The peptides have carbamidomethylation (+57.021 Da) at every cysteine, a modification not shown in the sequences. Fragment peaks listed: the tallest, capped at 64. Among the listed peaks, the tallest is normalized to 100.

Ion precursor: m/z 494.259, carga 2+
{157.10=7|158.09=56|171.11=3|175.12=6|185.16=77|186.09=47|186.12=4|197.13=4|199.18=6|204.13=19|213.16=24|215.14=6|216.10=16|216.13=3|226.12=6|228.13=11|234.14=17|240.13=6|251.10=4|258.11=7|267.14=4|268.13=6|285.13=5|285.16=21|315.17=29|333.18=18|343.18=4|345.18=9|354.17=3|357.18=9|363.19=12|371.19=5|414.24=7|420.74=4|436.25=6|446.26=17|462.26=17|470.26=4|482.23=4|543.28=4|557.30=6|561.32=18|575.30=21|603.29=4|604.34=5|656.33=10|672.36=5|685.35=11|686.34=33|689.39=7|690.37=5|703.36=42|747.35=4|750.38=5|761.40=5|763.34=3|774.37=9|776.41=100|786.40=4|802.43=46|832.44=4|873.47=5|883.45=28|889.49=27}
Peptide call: NAVQEIEGK
Conf.: 0.99
Elemental formula: C41H70N12O16; Calculated mass: 986.5033 Da; Explained intensity: 46%; Bonds covered: 7 of 8; Protein: Cation efflux system (CzcB-like) (czcB3, O66769); Protein positions: 291-299
Peak annotations: a_2 158.09 | internal AV 171.11 | b_2 186.09 | y_2-H2O 186.12 | y_2 204.13 | internal VQ 228.13 | internal QE 258.11 | b_3-H2O 267.14 | b_3-NH3 268.13 | b_3 285.16 | y_3-H2O 315.17 | y_3 333.18 | y_6-H2O²⁺ 343.18 | internal VQE 357.18 | internal QEI 371.19 | y_4 446.26 | internal VQEI 470.26 | y_5 575.30 | y_6-H2O 685.35 | y_6-NH3 686.34 | y_6 703.36 | y_7 802.43 | y_8 873.47
Likely also present: VLSQVVESK/2 at m/z 494.79, with b_2 213.16 | y_2 234.14 | y_3 363.19 | y_4 462.26 | y_5 561.32 | y_6 689.39 | y_7 776.41

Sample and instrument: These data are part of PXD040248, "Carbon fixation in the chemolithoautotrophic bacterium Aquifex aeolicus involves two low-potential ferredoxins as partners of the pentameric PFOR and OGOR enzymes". organism=Aquifex aeolicus. Recorded for this sample: strain: VF5; material: cells; medium: SME mineral medium with thiosulfate under H2/CO2; time: late exponential phase; extract: total protein extract (5% SDS), S-Trap digestion. The proteins were cleaved with trypsin. Fragmentation: HCD; instrument: Q Exactive.